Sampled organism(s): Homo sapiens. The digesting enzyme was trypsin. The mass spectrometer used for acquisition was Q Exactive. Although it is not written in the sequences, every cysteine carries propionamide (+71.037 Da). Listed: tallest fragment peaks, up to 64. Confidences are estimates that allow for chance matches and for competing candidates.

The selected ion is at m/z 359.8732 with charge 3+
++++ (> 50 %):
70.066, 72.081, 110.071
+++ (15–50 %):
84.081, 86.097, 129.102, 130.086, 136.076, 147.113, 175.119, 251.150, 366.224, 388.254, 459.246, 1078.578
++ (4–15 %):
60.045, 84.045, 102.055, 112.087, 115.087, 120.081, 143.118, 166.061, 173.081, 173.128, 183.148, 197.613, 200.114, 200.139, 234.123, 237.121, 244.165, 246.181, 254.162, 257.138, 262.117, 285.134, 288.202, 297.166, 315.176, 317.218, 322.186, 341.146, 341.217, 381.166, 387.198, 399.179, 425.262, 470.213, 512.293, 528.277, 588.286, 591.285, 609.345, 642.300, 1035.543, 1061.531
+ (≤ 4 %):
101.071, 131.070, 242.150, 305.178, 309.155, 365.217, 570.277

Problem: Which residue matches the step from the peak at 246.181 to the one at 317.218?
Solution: Peak-to-peak difference 71.037; matches alanine (A), residue mass 71.037.

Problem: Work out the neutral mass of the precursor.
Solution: (m/z − 1.00728) × 3 = 1076.598 Da.

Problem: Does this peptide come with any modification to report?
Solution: No modification to report.

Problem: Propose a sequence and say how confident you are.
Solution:
#1 IHPGGEVAAVK (0.99)

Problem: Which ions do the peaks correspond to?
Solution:
y1 +K 147.11
y2 +V 246.18
y3 +A 317.22
y4 +A 388.25
y5(2+) +V 244.17
b2 +IH 251.15
b6 591.29
y1-18 129.10
y1-17 130.09
int VAA 242.15
int PGGE 341.15
int VAAV 341.22
immonium P 70.07
immonium V 72.08
immonium E-18 84.05
immonium K-17 84.08
immonium L/I 86.10
immonium E 102.06
immonium H 110.07
Probably co-isolated: HFNAPSHIR/3 at m/z 360.19, with y1 175.12, b2 285.13, y2 288.20, b3 399.18, y3 425.26, b4 470.21, y4 512.29, y5 609.35